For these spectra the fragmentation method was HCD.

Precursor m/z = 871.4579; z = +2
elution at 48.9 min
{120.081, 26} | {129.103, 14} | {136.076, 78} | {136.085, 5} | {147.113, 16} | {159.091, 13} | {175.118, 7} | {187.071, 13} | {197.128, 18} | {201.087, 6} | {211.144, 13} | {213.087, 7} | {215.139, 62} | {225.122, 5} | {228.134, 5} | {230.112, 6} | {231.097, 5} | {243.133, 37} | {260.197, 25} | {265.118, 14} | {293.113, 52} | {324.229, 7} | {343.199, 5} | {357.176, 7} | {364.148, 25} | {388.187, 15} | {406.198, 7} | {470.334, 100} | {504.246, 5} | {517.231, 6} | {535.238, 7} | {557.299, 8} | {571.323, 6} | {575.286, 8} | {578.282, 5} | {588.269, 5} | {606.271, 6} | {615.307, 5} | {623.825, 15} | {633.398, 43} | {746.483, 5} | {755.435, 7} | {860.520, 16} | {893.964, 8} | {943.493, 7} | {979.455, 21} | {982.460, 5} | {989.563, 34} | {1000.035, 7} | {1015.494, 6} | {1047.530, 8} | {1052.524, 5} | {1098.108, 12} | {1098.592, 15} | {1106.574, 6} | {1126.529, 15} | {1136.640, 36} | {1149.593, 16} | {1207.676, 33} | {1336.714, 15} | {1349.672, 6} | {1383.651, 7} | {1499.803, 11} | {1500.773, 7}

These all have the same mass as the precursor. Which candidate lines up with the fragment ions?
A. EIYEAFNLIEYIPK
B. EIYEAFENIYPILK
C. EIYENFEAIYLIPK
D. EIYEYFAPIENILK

B, EIYEAFENIYPILK.

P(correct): 99%
Peak identities:
mz,ion
470.33,y4
136.08,imm Y
215.14,a2
293.11,internal YE
633.40,y5
243.13,b2
1136.64,y9
989.56,y8
1207.68,y10
120.08,imm F
260.20,y2
364.15,internal YEA
860.52,y7
147.11,y1
388.19,b3-H2O
1336.71,y11
265.12,internal YE-CO
129.10,y1-H2O
211.14,internal PI
1499.80,y12
324.23,internal PIL
357.18,internal ENI
406.20,b3
535.24,b4
517.23,b4-H2O
201.09,internal EA
606.27,b5
578.28,a5
588.27,b5-H2O
228.13,internal NI
225.12,b2-H2O
504.25,internal FENI
746.48,y6